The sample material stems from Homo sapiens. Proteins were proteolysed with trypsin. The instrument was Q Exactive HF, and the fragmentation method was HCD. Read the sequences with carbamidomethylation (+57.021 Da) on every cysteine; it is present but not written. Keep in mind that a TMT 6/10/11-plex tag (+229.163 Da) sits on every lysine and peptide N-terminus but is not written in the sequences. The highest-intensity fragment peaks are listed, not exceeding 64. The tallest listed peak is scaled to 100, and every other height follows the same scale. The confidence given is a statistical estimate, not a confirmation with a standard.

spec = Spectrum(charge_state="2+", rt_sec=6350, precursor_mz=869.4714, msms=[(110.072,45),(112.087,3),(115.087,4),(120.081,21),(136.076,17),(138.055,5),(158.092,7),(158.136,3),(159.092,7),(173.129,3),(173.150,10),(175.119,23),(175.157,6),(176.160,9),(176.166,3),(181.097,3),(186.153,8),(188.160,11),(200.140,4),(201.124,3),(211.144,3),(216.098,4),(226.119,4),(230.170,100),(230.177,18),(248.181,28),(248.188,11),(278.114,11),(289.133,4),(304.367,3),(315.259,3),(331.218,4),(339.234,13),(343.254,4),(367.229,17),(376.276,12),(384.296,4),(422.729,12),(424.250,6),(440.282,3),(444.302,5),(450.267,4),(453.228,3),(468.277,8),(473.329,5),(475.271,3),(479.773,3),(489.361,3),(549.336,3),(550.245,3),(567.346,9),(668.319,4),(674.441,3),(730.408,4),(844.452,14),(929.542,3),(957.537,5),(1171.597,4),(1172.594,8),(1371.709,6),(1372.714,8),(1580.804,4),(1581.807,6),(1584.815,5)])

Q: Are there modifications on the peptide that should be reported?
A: No, there is none to report.

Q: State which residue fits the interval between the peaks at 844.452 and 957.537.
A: For a gap of 113.085, the match is leucine or isoleucine (L/I), with residue mass 113.084.

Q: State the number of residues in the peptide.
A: 12 residues long.

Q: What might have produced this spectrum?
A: HTVYNIITNFMR (0.99)

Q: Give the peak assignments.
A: 230.170 [intact tag], 110.072 [imm(H)], 175.119 [y1], 120.081 [imm(F)], 367.229 [b1], 136.076 [imm(Y)], 844.452 [b5], 339.234 [a1], 567.346 [b3], 1372.714 [y11 isotope], 468.277 [b2], 158.092 [y1-NH3], 1371.709 [y11], 957.537 [b6], 730.408 [b4], 289.133 [y2-NH3], 1171.597 [y9], 450.267 [b2-H2O], 668.319 [y5], 453.228 [y3], 549.336 [b3-H2O], 550.245 [y4-NH3], 440.282 [a2], 929.542 [a6], 112.087 [imm(R-NH3)]

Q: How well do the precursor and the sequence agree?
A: m/z (calc) = 869.4690; error = +2.7 ppm.